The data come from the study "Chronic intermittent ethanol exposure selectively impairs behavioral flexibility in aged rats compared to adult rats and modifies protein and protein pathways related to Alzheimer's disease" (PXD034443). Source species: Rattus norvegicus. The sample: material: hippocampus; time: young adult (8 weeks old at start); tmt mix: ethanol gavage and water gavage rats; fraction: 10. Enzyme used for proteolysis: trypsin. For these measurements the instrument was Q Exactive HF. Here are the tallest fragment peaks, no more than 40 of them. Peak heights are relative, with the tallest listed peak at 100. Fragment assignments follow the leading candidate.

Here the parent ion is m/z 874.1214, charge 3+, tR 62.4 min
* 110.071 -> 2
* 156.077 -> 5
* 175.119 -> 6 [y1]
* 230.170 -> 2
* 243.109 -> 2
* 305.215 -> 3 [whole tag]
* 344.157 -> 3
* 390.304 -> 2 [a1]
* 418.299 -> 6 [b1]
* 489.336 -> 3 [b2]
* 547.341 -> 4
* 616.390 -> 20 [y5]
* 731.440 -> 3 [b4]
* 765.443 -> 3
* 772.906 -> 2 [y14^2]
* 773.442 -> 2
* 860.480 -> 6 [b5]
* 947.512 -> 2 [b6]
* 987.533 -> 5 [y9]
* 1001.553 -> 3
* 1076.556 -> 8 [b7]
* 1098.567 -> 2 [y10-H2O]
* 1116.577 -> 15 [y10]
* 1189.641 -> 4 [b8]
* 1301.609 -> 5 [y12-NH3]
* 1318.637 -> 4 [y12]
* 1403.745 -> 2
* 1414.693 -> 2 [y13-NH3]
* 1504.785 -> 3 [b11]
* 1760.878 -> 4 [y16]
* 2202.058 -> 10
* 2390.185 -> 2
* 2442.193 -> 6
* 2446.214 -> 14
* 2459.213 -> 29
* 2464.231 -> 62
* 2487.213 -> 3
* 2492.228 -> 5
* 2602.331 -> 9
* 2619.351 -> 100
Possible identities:
1. (tmtpro)-IAQNESELISDEAQGDTALRR, 99%
Elemental formula: C102[13C]7H183N31[15N]2O41
Explained intensity: 28%
Backbone bonds with an ion: 12 of 20
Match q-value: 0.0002
Neutral mass: 2619.342 Da